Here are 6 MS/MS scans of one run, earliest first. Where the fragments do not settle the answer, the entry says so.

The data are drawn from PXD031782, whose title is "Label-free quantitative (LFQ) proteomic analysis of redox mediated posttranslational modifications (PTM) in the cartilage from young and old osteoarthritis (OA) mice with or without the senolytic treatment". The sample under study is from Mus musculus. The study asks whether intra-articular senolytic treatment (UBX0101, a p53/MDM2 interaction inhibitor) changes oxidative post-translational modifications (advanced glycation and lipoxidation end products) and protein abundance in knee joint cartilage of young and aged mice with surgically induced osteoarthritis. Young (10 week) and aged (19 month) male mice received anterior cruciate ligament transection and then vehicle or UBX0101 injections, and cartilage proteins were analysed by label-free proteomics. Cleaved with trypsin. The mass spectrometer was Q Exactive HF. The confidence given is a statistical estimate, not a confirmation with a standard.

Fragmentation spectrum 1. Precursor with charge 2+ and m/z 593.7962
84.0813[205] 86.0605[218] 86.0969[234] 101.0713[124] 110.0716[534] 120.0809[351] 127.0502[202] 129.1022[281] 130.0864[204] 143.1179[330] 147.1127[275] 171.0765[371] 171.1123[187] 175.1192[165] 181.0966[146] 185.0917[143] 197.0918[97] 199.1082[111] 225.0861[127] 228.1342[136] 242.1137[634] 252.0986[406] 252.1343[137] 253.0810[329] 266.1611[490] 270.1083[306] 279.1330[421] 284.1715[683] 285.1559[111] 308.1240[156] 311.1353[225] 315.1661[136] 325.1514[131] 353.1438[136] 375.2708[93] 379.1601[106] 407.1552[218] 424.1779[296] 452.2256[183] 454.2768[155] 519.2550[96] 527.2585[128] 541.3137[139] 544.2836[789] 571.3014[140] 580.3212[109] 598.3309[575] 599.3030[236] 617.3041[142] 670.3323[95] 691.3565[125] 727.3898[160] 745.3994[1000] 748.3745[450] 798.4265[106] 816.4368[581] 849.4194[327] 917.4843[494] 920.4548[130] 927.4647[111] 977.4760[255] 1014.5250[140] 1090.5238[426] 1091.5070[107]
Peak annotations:
745.3994: y7
284.1715: y2
242.1137: a2
816.4368: y8
598.3309: y6
110.0716: H immonium
917.4843: y9
266.1611: y2-H2O
252.0986: b2-H2O
120.0809: F immonium
143.1179: int GI-CO
270.1083: b2
424.1779: b4-H2O
129.1022: y1-H2O
147.1127: y1
86.0969: L/I immonium
84.0813: K-NH3 immonium
130.0864: y1-NH3
171.1123: int GI
727.3898: y7-H2O
454.2768: y4
181.0966: int PT-H2O
541.3137: y5
353.1438: b3-H2O
315.1661: int GSGI
199.1082: int PT
580.3212: y6-H2O
798.4265: y8-H2O
Sequence: (+57.02)-DPTAFGSGIHK, probability 0.70

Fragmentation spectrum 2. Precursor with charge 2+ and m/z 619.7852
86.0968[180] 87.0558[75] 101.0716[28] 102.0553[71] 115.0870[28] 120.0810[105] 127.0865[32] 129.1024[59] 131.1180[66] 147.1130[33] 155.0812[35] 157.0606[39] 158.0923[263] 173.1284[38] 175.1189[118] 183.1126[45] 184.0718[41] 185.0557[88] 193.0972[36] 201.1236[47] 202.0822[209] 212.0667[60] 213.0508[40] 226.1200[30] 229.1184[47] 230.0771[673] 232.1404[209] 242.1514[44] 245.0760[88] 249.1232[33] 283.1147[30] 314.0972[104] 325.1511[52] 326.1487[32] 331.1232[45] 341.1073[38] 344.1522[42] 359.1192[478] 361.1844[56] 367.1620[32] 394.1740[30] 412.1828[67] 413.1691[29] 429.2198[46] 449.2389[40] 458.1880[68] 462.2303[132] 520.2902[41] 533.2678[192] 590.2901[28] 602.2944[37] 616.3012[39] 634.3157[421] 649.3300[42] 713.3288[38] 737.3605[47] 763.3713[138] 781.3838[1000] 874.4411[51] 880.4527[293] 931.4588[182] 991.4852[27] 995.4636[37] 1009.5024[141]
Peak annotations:
781.3838: y7
230.0771: b2
359.1192: b3
634.3157: y6
880.4527: y8
158.0923: y1-NH3
202.0822: a2
232.1404: y2
533.2678: y5
1009.5024: y9
763.3713: y7-H2O
462.2303: y4
175.1189: y1
120.0810: F immonium
245.0760: int DE
87.0558: a1
102.0553: E immonium
458.1880: b4
212.0667: b2-H2O
361.1844: y3
201.1236: int EV-CO
229.1184: int EV
331.1232: a3
344.1522: y3-NH3
616.3012: y6-H2O
341.1073: b3-H2O
249.1232: int FT
991.4852: y9-H2O
Sequence: (+57.02)-GDEVFTATEGR, probability 0.70

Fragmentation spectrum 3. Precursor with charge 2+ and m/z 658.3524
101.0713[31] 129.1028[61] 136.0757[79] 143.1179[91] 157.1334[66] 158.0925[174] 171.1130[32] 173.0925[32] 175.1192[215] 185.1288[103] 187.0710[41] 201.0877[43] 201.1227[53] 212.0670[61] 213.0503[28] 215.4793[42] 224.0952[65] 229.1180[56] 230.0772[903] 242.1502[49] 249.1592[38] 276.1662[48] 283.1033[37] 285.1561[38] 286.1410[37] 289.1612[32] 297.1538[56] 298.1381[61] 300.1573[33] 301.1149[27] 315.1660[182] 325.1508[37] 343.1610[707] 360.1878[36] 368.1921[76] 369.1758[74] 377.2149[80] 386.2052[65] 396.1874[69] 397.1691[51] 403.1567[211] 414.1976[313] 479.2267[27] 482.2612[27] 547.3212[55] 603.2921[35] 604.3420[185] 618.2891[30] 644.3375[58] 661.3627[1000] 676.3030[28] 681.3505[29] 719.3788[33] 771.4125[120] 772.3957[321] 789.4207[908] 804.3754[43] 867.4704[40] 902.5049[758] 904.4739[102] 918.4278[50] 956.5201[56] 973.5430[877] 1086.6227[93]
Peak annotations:
661.3627: y7
789.4207: y8
230.0772: b2
973.5430: y10
902.5049: y9
343.1610: b3
772.3957: y8-NH3
414.1976: b4
175.1192: y1
604.3420: y6
315.1660: a3
158.0925: y1-NH3
771.4125: y8-H2O
185.1288: int IA
1086.6227: y11
143.1179: int GL-CO
377.2149: y3
396.1874: b4-H2O
157.1334: int IA-CO
386.2052: y8-H2O++
212.0670: b2-H2O
644.3375: y7-NH3
229.1180: int DI
956.5201: y10-NH3
547.3212: y5
201.1227: int DI-CO
242.1502: int LQ
276.1662: y2
285.1561: int GGGL
325.1508: b3-H2O
360.1878: y3-NH3
300.1573: int DIA
171.1130: int GL
101.0713: Q immonium
Sequence: (+57.02)-GDIALQGGGLTTR, probability 0.55; GD(+57.02)IALQGGGLTTR, probability 0.10

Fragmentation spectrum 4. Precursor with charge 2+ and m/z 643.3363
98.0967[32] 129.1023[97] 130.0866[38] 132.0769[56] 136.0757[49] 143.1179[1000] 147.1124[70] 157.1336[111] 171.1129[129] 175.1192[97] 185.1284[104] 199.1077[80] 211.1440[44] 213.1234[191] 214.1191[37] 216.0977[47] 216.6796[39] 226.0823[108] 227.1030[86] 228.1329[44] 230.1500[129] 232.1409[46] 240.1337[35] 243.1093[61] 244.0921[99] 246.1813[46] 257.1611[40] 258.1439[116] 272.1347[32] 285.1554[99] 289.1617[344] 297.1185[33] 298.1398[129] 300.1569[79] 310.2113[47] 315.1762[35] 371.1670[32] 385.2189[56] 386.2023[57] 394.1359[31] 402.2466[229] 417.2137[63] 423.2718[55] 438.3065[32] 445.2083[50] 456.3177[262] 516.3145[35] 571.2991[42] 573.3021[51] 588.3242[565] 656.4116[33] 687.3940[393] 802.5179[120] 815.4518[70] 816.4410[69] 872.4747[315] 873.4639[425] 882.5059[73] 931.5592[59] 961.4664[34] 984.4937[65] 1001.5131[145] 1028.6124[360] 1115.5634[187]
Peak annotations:
143.1179: a2
588.3242: y5
873.4639: y8
687.3940: y6
289.1617: y3
402.2466: y4
1115.5634: y10
1001.5131: y9
171.1129: b2
285.1554: b3
175.1192: y1
816.4410: y7
984.4937: y9-NH3
243.1093: int NQ
385.2189: y4-NH3
232.1409: y2
228.1329: int IN
571.2991: y5-NH3
257.1611: a3
272.1347: y3-NH3
Sequence: GINQGQ(+0.98)VWIGGR, probability 0.75; GINQ(+0.98)GQVWIGGR, probability 0.20

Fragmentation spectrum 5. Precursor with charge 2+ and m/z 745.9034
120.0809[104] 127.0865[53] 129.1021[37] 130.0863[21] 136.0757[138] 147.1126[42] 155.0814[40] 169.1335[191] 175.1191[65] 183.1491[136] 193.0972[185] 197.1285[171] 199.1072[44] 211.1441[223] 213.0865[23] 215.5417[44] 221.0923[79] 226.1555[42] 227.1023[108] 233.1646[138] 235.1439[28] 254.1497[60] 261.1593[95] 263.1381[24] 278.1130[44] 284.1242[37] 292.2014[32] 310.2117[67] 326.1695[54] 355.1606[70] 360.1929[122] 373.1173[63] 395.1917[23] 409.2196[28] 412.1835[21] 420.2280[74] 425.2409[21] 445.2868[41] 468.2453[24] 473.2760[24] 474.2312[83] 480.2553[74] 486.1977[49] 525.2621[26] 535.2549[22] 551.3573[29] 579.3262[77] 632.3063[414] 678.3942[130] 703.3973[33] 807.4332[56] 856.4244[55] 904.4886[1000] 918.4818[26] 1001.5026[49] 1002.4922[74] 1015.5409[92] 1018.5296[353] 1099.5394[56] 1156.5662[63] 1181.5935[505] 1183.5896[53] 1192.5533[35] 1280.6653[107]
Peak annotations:
904.4886: y8
1181.5935: y10
1018.5296: y9
211.1441: b2
169.1335: int PV-CO
197.1285: int PV
136.0757: Y immonium
183.1491: a2
678.3942: y6
360.1929: int PVY
227.1023: int PE
1280.6653: y11
474.2312: int PVYN
579.3262: y5
480.2553: y4
310.2117: b3
175.1191: y1
807.4332: y7
326.1695: int PEV
1001.5026: y9-NH3
199.1072: int PE-CO
278.1130: int YN
292.2014: b3-H2O
235.1439: int VY-CO
409.2196: y3
473.2760: b4
263.1381: int VY
425.2409: int PEVV
Sequence: LPVYNPEVVAAYR, probability 0.99

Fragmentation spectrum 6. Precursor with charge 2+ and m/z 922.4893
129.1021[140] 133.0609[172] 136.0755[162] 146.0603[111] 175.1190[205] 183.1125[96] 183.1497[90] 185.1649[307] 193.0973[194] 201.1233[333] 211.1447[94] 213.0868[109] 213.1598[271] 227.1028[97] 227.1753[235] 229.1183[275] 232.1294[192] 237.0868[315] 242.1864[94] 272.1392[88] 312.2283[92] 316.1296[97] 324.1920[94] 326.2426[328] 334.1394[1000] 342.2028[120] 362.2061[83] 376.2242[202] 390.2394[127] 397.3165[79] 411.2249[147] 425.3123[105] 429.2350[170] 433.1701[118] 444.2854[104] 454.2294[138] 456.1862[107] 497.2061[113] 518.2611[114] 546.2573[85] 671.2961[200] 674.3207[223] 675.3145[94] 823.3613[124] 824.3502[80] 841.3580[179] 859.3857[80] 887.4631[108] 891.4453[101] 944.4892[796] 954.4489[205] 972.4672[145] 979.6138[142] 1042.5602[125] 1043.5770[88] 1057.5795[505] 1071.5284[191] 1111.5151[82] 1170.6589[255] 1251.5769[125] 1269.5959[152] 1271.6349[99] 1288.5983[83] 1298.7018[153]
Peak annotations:
201.1233: a2
229.1183: b2
232.1294: y2
133.0609: y1
429.2350: b4
1269.5959: b13-H2O
411.2249: b4-H2O
342.2028: b3
444.2854: y4
324.1920: b3-H2O
Sequence: EVLSPGTVNSDTSLVLVN, probability 0.85